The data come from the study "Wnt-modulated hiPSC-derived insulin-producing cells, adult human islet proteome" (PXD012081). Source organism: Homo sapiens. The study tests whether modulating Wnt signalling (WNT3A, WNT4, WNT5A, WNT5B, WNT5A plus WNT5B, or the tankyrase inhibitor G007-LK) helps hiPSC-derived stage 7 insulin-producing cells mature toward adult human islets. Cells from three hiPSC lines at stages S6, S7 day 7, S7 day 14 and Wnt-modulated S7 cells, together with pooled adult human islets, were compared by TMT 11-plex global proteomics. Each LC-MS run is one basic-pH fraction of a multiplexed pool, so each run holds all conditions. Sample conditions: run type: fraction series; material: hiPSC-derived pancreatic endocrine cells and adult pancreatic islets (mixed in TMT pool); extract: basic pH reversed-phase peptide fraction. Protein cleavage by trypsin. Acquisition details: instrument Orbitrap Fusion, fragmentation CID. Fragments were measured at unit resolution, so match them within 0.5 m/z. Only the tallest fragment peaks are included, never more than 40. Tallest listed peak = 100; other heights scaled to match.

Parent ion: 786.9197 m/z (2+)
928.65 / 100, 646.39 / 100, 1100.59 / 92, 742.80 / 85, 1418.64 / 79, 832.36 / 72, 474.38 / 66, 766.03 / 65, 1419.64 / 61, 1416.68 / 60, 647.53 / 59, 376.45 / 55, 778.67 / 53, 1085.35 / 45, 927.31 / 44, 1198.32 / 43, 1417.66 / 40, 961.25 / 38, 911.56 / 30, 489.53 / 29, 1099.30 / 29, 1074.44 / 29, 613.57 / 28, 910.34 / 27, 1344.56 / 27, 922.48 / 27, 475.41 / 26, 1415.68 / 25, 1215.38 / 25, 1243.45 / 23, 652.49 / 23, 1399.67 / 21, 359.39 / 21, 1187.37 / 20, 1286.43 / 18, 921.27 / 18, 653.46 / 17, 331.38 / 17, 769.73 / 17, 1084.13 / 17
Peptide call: [TMT6plex]-Q[Deamidated]DGDQFYIK[TMT6plex], very likely, 90%
Modifications: a TMT 6/10/11-plex tag on the N-terminus, deamidation on Q1 and a TMT 6/10/11-plex tag on K9 | Formula: C66[13C]8H111N13[15N]2O22 | Explained intensity: 24% | Protein: Cellular retinoic acid-binding protein 1 (CRABP1, P29762) | Location: 46-54 | Species: Homo sapiens | Order not shown by the fragments: G3-D4, Q5-F6
What each peak is: [(331.38, "a1"), (359.39, "b1"), (376.45, "y1"), (474.38, "b2"), (475.41, "b2 isotope"), (489.53, "y2"), (646.39, "b4"), (652.49, "y3"), (921.27, "b6"), (927.31, "y5")]